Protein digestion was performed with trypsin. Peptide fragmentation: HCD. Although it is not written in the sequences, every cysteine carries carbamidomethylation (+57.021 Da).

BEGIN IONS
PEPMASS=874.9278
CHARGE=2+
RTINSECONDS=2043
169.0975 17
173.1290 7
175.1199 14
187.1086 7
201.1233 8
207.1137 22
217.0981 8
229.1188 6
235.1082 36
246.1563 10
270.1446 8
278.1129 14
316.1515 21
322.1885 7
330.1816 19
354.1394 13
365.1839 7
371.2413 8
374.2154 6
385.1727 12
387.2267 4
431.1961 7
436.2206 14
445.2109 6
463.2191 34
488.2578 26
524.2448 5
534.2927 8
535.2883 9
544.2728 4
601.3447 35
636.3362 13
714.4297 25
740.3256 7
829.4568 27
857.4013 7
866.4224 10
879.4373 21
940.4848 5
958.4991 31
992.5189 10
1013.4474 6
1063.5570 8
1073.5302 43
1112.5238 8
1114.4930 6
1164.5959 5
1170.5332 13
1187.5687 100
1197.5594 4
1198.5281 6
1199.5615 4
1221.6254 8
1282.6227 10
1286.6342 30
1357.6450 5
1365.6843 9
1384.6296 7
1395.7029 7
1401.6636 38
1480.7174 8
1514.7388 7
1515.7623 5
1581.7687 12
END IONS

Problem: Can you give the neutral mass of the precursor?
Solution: 1747.841 Da, which is the difference m/z − 1.00728 multiplied by 2.

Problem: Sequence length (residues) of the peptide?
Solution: The peptide has 15 residues.

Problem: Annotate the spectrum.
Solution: 173.13 [int. SL-CO]; 175.12 [y1]; 201.12 [int. SL]; 207.11 [a2]; 217.10 [b2-H2O]; 229.12 [int. LD]; 235.11 [b2]; 246.16 [y2]; 316.15 [int. SLD]; 330.18 [b3-H2O]; 374.22 [y3]; 445.21 [b4-H2O]; 463.22 [b4]; 488.26 [y4]; 544.27 [b5-H2O]; 601.34 [y5]; 714.43 [y6]; 829.46 [y7]; 866.42 [precursor-NH3 2+]; 940.48 [y8-H2O]; 958.50 [y8]; 1073.53 [y9]; 1170.53 [y10-NH3]; 1187.57 [y10]; 1286.63 [y11]; 1357.65 [b12-H2O]; 1384.63 [y12-NH3]; 1401.66 [y12]; 1514.74 [y13]

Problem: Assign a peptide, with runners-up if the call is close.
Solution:
1. FSLDVNDEDILNQAR: confident, 99%

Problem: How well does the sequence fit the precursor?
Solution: The expected m/z is 874.9261, making the error +1.9 ppm.

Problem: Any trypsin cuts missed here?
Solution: No missed sites.

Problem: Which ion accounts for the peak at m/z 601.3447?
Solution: At m/z 601.3447 the ion is y5, which denotes the last 5 residues (LNQAR), charge 1+.